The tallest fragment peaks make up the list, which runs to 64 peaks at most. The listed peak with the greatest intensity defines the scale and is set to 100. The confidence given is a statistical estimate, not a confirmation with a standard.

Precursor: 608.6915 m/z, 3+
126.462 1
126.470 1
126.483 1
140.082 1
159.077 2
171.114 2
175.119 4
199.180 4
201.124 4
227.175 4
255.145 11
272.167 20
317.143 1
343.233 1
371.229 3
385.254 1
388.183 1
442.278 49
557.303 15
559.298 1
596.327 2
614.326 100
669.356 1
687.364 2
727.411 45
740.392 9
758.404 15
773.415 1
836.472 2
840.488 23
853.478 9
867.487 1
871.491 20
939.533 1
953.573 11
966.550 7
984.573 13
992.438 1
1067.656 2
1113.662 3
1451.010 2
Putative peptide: TGLVTSQALLLLGDGLPR (prob. 0.99)
PTMs: none
Formula: C81H142N22O25
Calculated mass: 1823.0516 Da
Error: +0.6 ppm
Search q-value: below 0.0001
Protein: CNH domain-containing protein (SMACR_02300, A0A8S9A1D7)
Protein positions: 1027-1044
Protein's organism: Sordaria macrospora
Fragment ions:
b2	159.077
int GL	171.114
y1	175.119
int LL-CO	199.180
int VT	201.124
int LL	227.175
y2-NH3	255.145
y2	272.167
int TSQ	317.143
a4	343.233
b4	371.229
y3	385.254
int TSQA	388.183
y4	442.278
y5	557.303
y6	614.326
b7-H2O	669.356
b7	687.364
y7	727.411
b8-H2O	740.392
b8	758.404
y8	840.488
b9-H2O	853.478
b9	871.491
y9	953.573
b10-H2O	966.550
b10	984.573

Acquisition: Species of origin: Sordaria macrospora. Experimental condition: strain: R19027 (wild type); genotype: wild type; genome: PRJNA391581; material: mycelium; time: 7 days; medium: BMM liquid medium; method: trypsin digestion, pH 8. Proteins were cut into peptides with trypsin.